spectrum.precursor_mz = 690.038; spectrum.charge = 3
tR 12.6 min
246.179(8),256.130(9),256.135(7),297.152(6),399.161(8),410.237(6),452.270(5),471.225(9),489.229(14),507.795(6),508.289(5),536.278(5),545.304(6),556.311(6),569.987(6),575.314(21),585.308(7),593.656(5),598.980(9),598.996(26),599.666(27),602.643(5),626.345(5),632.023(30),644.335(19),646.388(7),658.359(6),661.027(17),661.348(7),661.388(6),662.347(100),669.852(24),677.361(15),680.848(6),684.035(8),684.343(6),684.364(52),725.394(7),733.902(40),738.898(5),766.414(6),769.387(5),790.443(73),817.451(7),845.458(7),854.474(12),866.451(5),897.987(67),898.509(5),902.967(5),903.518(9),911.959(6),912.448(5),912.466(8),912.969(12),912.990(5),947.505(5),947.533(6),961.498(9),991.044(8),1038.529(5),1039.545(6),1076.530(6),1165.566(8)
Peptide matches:
* SSVSQIKSYGQLKSGGSQVK 0.99
Modified residues: none | Observed mass: 2067.092 Da | Residues whose order the peaks leave open: Y9-Q11, G15-Q18
Peak labels: y2 +VK (246.18), y6 (575.31), y7 +S (662.35), y8 +K (790.44), y9 +L (903.52), y9^2+ (452.27), y12^2+ +YGQ (626.35), y13^2+ +S (669.85), y14^2+ +K (733.90), y16^2+ +QI (854.47), y17^2+ +S (897.99), y17^3+ (599.00), y18^2+ +V (947.53), y19^2+ +S (991.04), y19^3+ (661.03), b5 (489.23), b8 +IKS (817.45), b11 +YGQ (1165.57), b18^2+ (911.96), b19^2+ +V (961.50), y7-H2O (644.34), y13-NH3^2+ (661.35), y14-NH3^2+ (725.39), y16-H2O^2+ (845.46), b3-H2O (256.13), b5-H2O (471.23), b14-NH3^2+ (738.90), b18-H2O^2+ (902.97), parent-H2O^3+ (684.04), parent-NH3^3+ (684.36), b18^2+ isotope (912.47), b18^2+ 2nd isotope (912.97)

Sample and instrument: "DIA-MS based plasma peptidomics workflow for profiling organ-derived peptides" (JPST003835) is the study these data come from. organism=Mus musculus. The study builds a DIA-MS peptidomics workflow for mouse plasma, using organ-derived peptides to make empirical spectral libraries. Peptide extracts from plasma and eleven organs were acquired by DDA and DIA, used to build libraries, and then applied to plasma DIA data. Sample details: material: muscle; extract: endogenous peptide extract. Digestion protocol: none (no protease). Instrument | timsTOF HT.